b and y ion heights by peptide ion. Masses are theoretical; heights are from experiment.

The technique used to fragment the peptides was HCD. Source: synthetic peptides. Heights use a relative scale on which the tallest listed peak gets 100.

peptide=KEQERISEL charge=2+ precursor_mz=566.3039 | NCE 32
132.102	8	y1
258.145	5	b2
336.177	5	b5++
392.719	3	b6++
436.235	8	b7++
500.757	34	b8++
617.362	11	y5
671.347	5	b5
746.404	18	y6
784.431	5	b6
871.463	5	b7
874.463	76	y7
1000.506	8	b8
1003.505	100	y8

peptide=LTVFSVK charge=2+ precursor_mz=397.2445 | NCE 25
147.113	6	y1
215.139	32	b2
246.181	6	y2
290.179	3	y5++
333.213	14	y3
340.703	1	y6++
480.282	35	y4
579.350	100	y5
680.398	78	y6

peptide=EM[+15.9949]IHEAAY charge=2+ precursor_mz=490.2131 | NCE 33
182.081	100	y1
253.118	16	y2
277.085	4	b2
328.639	4	b5++
364.158	3	b6++
527.228	10	b4
590.257	2	y5
656.271	12	b5
727.308	21	b6
798.345	10	b7

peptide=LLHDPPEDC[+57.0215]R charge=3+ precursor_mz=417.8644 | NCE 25
175.119	7	y1
225.592	4	y3++
227.175	3	b2
240.134	33	b4++
288.661	20	b5++
335.150	99	y2
337.187	29	b6++
338.640	26	y5++
364.234	10	b3
387.166	46	y6++
401.708	11	b7++
450.177	100	y3
459.222	2	b8++
479.261	66	b4
513.209	11	y8++
569.751	14	y9++
576.314	93	b5
579.219	92	y4
676.272	42	y5
773.325	32	y6
802.409	2	b7
888.352	4	y7

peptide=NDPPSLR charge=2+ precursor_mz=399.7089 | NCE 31
175.119	8	y1
230.077	16	b2
236.648	11	y4++
285.174	80	y5++
288.203	2	y2
327.130	3	b3
375.235	9	y3
472.288	100	y4
569.341	97	y5

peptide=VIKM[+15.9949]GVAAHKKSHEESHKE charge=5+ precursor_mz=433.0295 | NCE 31
148.060	49	y1
213.160	26	b2
276.155	79	y2
413.214	15	y3
448.199	19	y7++
459.229	53	y11+++
506.587	100	y13+++
545.312	18	b5
555.762	31	y9++
558.617	97	y15+++
607.628	96	y16+++
619.810	58	y10++
650.327	79	y17+++
688.339	50	y11++
723.858	17	y12++
758.332	26	y6
759.376	53	y13++
837.421	26	y15++